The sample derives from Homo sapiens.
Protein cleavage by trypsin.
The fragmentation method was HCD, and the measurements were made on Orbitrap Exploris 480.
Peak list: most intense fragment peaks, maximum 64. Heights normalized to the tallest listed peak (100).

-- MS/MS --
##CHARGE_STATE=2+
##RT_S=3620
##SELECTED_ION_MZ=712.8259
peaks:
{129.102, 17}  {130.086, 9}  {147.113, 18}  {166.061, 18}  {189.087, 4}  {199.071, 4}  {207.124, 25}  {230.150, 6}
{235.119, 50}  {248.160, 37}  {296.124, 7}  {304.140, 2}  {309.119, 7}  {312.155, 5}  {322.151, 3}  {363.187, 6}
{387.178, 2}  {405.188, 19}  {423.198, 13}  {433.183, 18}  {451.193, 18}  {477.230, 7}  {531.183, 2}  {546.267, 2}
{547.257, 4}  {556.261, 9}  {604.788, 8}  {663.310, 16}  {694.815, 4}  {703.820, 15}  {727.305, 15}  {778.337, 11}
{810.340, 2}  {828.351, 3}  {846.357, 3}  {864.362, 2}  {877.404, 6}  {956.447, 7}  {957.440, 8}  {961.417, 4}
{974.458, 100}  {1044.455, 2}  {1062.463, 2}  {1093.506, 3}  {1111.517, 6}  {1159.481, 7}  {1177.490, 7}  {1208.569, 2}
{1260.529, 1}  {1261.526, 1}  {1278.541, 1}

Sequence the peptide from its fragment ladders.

Given a precursor m/z of 712.8259 and a charge of 2+, the neutral mass equals 1423.637 Da.

The y series is read from the C-terminus and starts from water plus a proton (19.018):
y1 147.113: +128.095 = K
y2 248.160: +101.047 = T
y3 363.187: +115.027 = D
y4 477.230: +114.043 = N
y5 663.310: +186.080 = W
y6 778.337: +115.027 = D
y7 877.404: +99.067 = V
y8 974.458: +97.054 = P
y9 1111.517: +137.059 = H
y10 1208.569: +97.052 = P
The last y ion falls 216.08 short of MH+, which corresponds to tentatively C + L/I, or D + T, or E + S, order unknown

Reading the b ions from the N-terminus, with a proton (1.007) as the start:
b? 451.193: +450.186 = a stretch of undetermined residues
b? 1062.463: +611.270 = a stretch of undetermined residues
b? 1177.490: +115.027 = D
b? 1278.541: +101.051 = T
Final b -> MH+ less water: 128.09 = K

From these steps alone: <216.08>PHPVDWNDTK.

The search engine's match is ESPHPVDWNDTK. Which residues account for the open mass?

216.08 = ES (calculated 216.075)
Peptide mass: 1423.637 Da (calculated).

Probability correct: 0.99
Annotation: 129.10 y1-H2O | 130.09 y1-NH3 | 147.11 y1 | 189.09 a2 | 199.07 b2-H2O | 207.12 int PH-CO | 230.15 y2-H2O | 235.12 int PH | 248.16 y2 | 296.12 b3-H2O | 304.14 int SPH-H2O | 312.16 int PVD | 322.15 int SPH | 363.19 y3 | 423.20 a4 | 433.18 b4-H2O | 451.19 b4 | 477.23 y4 | 531.18 int DWND | 546.27 int PHPVD | 547.26 y9-H2O^2 | 556.26 y9^2 | 604.79 y10^2 | 663.31 y5 | 703.82 precursor-H2O^2 | 727.31 int PVDWND | 778.34 y6 | 877.40 y7 | 956.45 y8-H2O | 957.44 y8-NH3 | 974.46 y8 | 1044.46 b9-H2O | 1062.46 b9 | 1093.51 y9-H2O | 1111.52 y9 | 1159.48 b10-H2O | 1177.49 b10 | 1208.57 y10 | 1260.53 b11-H2O | 1261.53 b11-H2O M+1 | 1278.54 b11